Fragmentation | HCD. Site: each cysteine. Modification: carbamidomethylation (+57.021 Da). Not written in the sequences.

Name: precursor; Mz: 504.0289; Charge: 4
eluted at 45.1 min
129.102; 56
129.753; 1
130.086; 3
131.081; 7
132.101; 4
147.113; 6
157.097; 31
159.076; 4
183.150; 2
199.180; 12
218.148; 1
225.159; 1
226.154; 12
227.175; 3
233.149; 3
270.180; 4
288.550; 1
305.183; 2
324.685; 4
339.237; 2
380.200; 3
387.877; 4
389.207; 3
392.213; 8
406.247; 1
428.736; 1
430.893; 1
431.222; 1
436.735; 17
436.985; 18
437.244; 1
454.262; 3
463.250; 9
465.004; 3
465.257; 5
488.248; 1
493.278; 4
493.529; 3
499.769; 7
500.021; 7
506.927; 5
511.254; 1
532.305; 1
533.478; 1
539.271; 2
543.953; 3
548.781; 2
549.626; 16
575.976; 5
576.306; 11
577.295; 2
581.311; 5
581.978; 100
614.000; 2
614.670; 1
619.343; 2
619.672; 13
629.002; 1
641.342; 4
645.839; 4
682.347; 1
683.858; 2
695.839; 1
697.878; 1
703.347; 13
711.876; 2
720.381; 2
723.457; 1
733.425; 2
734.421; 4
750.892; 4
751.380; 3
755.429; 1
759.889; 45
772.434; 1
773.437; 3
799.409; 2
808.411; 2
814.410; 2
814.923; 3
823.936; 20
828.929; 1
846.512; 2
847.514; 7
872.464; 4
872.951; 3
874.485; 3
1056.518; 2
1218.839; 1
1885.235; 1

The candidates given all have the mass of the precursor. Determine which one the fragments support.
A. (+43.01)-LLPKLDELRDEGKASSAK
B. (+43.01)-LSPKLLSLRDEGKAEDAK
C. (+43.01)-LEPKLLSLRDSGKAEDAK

Select A ((+43.01)-LLPKLDELRDEGKASSAK).

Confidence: 99%
Fragment matches: 129.102 a1, 130.086 y1-NH3, 131.081 int(AS-CO), 147.113 y1, 157.097 b1, 159.076 int(AS), 218.148 y2, 226.154 int(PK), 270.180 b2, 305.183 y3, 324.685 y7^2+, 339.237 a3, 380.200 y8-H2O^2+, 387.877 y11^3+, 389.207 y8^2+, 392.213 y4, 430.893 y12^3+, 436.735 y16^4+, 436.985 y16^4+ 13C, 454.262 int(PKLD), 463.250 y5, 465.004 y17^4+, 465.257 y17^4+ 13C, 499.769 p-NH3^4+, 500.021 p-NH3^4+ 13C, 506.927 y14^3+, 549.626 y15^3+, 581.311 y11^2+, 581.978 y16^3+, 619.672 y17^3+, 645.839 y12^2+, 703.347 y13^2+, 711.876 b12^2+, 750.892 y14-H2O^2+, 751.380 y14-NH3^2+, 759.889 y14^2+, 814.923 y15-H2O^2+, 823.936 y15^2+, 872.464 y16^2+